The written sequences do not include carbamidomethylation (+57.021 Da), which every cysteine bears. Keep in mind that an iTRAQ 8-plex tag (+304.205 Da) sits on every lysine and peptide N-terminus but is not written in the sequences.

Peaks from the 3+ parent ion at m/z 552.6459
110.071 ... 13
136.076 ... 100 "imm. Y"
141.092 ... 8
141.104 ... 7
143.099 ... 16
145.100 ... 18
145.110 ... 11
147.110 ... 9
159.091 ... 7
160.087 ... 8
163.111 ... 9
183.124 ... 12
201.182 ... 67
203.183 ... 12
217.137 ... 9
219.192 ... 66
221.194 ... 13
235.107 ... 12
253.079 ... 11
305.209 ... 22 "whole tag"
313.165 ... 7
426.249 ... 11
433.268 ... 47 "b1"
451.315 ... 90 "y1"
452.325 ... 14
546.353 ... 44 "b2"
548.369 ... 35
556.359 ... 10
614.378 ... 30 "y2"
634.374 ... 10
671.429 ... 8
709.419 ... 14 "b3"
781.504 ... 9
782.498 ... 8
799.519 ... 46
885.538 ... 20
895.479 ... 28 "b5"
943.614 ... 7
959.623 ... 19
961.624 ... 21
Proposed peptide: QLYADFYK [very high, 99%]
Modified residues: only the fixed ones
Chemical formula: C65[13C]14H118N16[15N]2O20
Theoretical neutral mass: 1654.9180 Da
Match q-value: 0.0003
Source protein: Mitochondrial cytochrome c oxidase subunit VIc (A0A0A0RAJ5)
Order not shown by the fragments: A4-D5

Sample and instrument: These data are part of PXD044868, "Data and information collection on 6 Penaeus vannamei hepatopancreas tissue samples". Sample: Penaeus vannamei. The sample: material: hepatopancreas; treatment: white spot syndrome virus infection; time: 12 h post infection. Protein digestion was performed with trypsin. These spectra were measured on Q Exactive HF.